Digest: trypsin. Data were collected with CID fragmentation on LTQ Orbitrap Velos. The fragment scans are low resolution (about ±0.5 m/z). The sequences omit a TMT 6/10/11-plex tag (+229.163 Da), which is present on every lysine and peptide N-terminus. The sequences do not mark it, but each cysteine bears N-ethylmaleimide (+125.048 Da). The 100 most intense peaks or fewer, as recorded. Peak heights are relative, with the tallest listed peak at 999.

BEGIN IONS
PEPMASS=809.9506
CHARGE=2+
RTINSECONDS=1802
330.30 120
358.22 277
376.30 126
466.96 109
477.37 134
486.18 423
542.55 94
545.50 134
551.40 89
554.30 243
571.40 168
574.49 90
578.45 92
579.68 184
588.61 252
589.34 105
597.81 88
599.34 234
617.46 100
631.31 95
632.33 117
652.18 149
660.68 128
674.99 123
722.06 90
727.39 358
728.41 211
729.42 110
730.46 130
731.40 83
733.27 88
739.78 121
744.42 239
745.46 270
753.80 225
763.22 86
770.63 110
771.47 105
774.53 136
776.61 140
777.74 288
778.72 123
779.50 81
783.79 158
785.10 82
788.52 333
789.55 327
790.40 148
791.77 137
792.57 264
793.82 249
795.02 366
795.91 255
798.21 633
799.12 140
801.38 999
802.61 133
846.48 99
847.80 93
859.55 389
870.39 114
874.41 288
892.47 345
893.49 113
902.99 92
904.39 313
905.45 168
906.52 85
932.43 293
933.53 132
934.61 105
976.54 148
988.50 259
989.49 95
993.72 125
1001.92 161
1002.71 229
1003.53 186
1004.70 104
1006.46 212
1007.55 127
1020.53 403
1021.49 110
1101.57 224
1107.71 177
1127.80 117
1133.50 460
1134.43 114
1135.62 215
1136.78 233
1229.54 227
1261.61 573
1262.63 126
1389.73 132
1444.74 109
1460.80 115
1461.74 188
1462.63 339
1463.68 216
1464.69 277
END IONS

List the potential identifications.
{"QQLQFNLQNTR": "99%"}

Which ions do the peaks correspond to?
b1 = 358.22, b2 = 486.18, a3 = 571.40, b3 = 599.34, y5 = 631.31, b4 = 727.39, b4 isotope = 728.41, y6 = 745.46, parent-H2O^2 = 801.38, b5 or y7-H2O = 874.41, y7 = 892.47, y7 isotope = 893.49, b6 = 988.50, b6 isotope = 989.49, y8 = 1020.53, y8 isotope = 1021.49, b7 = 1101.57, y9 = 1133.50, y9 isotope = 1134.43, y10 = 1261.61, y10 isotope = 1262.63, b10 = 1444.74

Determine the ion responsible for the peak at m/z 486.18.
The identity of the m/z 486.18 peak is b2: the first 2 residues (QQ), charge 1+.

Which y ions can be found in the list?
y5, y6, y7, y8, y9 and y10.

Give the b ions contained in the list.
b1, b2, b3, b4, b6, b7 and b10.

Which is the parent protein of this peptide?
Rho GTPase-activating protein 42 (Arhgap42, B2RQE8), residues 192 to 202.